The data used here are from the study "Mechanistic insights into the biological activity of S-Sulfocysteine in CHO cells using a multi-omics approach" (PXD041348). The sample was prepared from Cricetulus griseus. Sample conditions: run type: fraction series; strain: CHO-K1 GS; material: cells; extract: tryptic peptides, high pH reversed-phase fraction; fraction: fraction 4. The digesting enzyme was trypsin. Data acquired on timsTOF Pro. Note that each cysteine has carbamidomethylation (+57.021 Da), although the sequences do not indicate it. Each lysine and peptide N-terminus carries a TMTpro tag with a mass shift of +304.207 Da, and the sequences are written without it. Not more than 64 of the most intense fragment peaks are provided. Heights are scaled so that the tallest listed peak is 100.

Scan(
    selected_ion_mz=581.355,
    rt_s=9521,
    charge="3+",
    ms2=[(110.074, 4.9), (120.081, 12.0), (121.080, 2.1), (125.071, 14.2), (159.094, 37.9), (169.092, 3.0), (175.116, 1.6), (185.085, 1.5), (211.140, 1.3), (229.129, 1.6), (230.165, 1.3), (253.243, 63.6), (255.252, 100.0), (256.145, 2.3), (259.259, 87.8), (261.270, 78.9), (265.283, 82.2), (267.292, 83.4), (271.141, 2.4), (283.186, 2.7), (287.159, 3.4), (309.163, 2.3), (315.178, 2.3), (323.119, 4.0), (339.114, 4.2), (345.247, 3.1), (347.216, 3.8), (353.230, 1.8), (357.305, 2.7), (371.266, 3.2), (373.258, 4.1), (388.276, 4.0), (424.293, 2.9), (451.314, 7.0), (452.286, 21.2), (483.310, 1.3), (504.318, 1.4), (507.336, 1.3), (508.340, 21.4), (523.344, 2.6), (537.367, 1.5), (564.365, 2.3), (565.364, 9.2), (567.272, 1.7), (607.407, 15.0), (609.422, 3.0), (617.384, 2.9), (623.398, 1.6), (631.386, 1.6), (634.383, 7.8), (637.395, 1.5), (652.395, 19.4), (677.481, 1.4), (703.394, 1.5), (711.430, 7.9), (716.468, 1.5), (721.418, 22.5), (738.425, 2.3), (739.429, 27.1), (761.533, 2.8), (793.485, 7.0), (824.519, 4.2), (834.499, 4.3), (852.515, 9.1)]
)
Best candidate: FLSSLPWVGK
ID confidence: high
Next best: none
Monoisotopic mass: 1741.0424 Da
Matched intensity: 28%
Bond coverage: 9 of 9
Specificity: one end was not made by the enzyme
Order taken from the database: none
Fragment matches: imm. F = 120.081 | imm. W = 159.094 | y1 = 451.314 | b1 = 452.286 | y2 = 508.340 | a2 = 537.367 | b2 = 565.364 | y3 = 607.407 | b3-H2O = 634.383 | b3 = 652.395 | a4 = 711.430 | b4-H2O = 721.418 | b4 = 739.429 | y4 = 793.485 | a5 = 824.519 | b5-H2O = 834.499 | b5 = 852.515